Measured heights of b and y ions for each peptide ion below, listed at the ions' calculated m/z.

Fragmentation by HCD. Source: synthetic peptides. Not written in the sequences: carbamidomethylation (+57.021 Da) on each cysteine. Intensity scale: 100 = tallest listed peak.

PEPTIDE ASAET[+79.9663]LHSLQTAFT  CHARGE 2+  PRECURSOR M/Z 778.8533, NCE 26
peak 120.066 6 = y1
peak 159.076 7 = b2
peak 230.114 6 = b3
peak 267.134 100 = y2
peak 338.171 5 = y3
peak 359.156 4 = b4
peak 439.219 11 = y4
peak 559.748 15 = b10(2+)
peak 567.277 7 = y5
peak 610.271 49 = b11(2+)
peak 645.790 35 = b12(2+)
peak 699.819 8 = y12(2+)
peak 790.313 12 = b7
peak 877.345 5 = b8
peak 904.452 9 = y8
peak 990.429 13 = b9
peak 1118.488 38 = b10
peak 1219.535 13 = b11
peak 1290.573 57 = b12

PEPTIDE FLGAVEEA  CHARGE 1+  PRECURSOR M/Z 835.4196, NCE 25
peak 219.098 13 = y2
peak 261.160 12 = b2
peak 318.181 29 = b3
peak 348.140 19 = y3
peak 389.218 100 = b4
peak 447.209 26 = y4
peak 488.287 94 = b5
peak 575.267 20 = y6
peak 617.329 70 = b6
peak 688.351 5 = y7
peak 746.372 63 = b7

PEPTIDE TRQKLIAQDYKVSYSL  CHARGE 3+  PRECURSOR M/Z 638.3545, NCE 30
peak 132.102 57 = y1
peak 219.134 100 = y2
peak 257.658 4 = b4(2+)
peak 258.156 9 = b2
peak 314.200 35 = b5(2+)
peak 370.742 39 = b6(2+)
peak 382.197 9 = y3
peak 406.261 17 = b7(2+)
peak 470.290 13 = b8(2+)
peak 514.310 30 = b4
peak 527.804 43 = b9(2+)
peak 551.774 9 = y9(2+)
peak 568.298 13 = y5
peak 627.394 43 = b5
peak 643.835 13 = y11(2+)
peak 673.383 39 = b11(2+)
peak 696.393 13 = y6
peak 700.377 13 = y12(2+)
peak 722.917 43 = b12(2+)
peak 740.478 35 = b6
peak 766.433 52 = b13(2+)
peak 811.515 17 = b7
peak 847.965 39 = b14(2+)
peak 859.456 22 = y7
peak 891.481 30 = b15(2+)
peak 974.483 35 = y8
peak 1054.600 13 = b9
peak 1102.542 13 = y9
peak 1173.579 17 = y10
peak 1217.664 9 = b10

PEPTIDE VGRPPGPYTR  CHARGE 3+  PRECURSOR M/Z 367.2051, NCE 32
peak 175.119 16 = y1
peak 268.645 8 = y4(2+)
peak 276.167 6 = y2
peak 282.666 2 = b6(2+)
peak 313.198 5 = b3
peak 345.682 3 = y6(2+)
peak 394.208 16 = y7(2+)
peak 410.251 2 = b4
peak 439.230 14 = y3
peak 472.259 4 = y8(2+)
peak 500.770 100 = y9(2+)
peak 564.325 14 = b6
peak 593.304 10 = y5
peak 690.357 10 = y6
peak 787.410 39 = y7

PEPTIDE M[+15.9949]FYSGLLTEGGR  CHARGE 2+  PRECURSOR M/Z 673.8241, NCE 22
peak 175.119 2 = y1
peak 232.140 3 = y2
peak 289.162 17 = y3
peak 295.111 80 = b2
peak 418.204 17 = y4
peak 458.174 69 = b3
peak 519.252 46 = y5
peak 526.772 5 = y10(2+)
peak 545.206 17 = b4
peak 602.228 5 = b5
peak 632.336 47 = y6
peak 715.312 16 = b6
peak 745.420 13 = y7
peak 802.442 49 = y8
peak 828.396 14 = b7
peak 889.474 100 = y9
peak 929.444 5 = b8
peak 1052.537 81 = y10
peak 1058.486 3 = b9
peak 1199.605 7 = y11

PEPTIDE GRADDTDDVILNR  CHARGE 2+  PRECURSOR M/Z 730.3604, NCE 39
peak 175.119 65 = y1
peak 214.130 17 = b2
peak 285.167 6 = b3
peak 289.162 19 = y2
peak 400.194 44 = b4
peak 402.246 21 = y3
peak 423.665 9 = b8(2+)
peak 473.199 2 = b9(2+)
peak 515.221 62 = b5
peak 515.330 21 = y4
peak 614.398 69 = y5
peak 616.269 3 = b6
peak 729.425 39 = y6
peak 731.295 34 = b7
peak 844.452 14 = y7
peak 846.322 100 = b8
peak 945.391 26 = b9
peak 945.500 21 = y8
peak 1058.475 17 = b10
peak 1060.527 21 = y9
peak 1171.559 4 = b11
peak 1175.554 13 = y10
peak 1246.591 17 = y11
peak 1285.602 5 = b12

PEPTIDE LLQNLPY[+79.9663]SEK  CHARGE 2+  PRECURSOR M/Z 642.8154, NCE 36
peak 147.113 7 = y1
peak 227.175 10 = b2
peak 276.155 2 = y2
peak 352.139 7 = y5(2+)
peak 355.234 5 = b3
peak 363.187 10 = y3
peak 408.681 1 = y6(2+)
peak 469.277 4 = b4
peak 582.361 2 = b5
peak 606.217 11 = y4
peak 703.270 100 = y5
peak 816.354 16 = y6
peak 930.397 14 = y7
peak 1171.539 1 = y9

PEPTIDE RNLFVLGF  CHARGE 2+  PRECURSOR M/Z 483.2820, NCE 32
peak 166.086 78 = y1
peak 223.108 64 = y2
peak 266.156 4 = b4(2+)
peak 271.151 2 = b2
peak 336.192 7 = y3
peak 384.235 10 = b3
peak 531.304 32 = b4
peak 630.372 100 = b5
peak 743.456 61 = b6
peak 800.478 41 = b7